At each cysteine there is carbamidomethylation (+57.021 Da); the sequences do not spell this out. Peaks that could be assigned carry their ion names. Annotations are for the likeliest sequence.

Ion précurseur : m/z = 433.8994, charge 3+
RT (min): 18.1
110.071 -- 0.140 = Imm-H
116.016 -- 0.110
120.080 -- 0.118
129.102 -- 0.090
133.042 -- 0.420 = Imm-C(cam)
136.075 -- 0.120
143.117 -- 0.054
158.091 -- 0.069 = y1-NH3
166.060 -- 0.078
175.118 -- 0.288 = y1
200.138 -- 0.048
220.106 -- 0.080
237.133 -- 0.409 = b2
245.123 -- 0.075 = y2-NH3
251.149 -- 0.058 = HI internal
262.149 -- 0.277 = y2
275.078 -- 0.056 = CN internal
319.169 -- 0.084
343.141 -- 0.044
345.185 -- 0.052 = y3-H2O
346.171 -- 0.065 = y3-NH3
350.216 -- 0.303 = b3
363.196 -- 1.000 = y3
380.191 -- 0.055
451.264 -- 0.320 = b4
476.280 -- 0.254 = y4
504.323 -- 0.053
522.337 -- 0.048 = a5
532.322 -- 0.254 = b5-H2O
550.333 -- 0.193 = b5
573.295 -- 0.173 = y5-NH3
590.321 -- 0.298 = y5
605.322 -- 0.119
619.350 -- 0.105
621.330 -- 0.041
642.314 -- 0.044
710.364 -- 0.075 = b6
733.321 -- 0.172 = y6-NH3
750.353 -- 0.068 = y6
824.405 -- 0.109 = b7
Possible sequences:
* VHITVCNITSR (confidence 0.99)
Formula: C54H94N18O17S
Theoretical neutral mass: 1298.6765 Da
Precursor error: -0.1 ppm
Bond coverage: 9 of 10
Neutral mass: 1298.676 Da

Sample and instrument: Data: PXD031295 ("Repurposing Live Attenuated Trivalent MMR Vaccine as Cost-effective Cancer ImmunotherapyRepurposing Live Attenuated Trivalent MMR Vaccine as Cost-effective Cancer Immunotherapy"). Origin (species): Mus musculus. Recorded for this sample: strain: Hepa 1-6 syngeneic tumor; material: tumor tissue, formalin-fixed paraffin-embedded. Protein digestion was performed with trypsin. Instrument used: Orbitrap Exploris 480.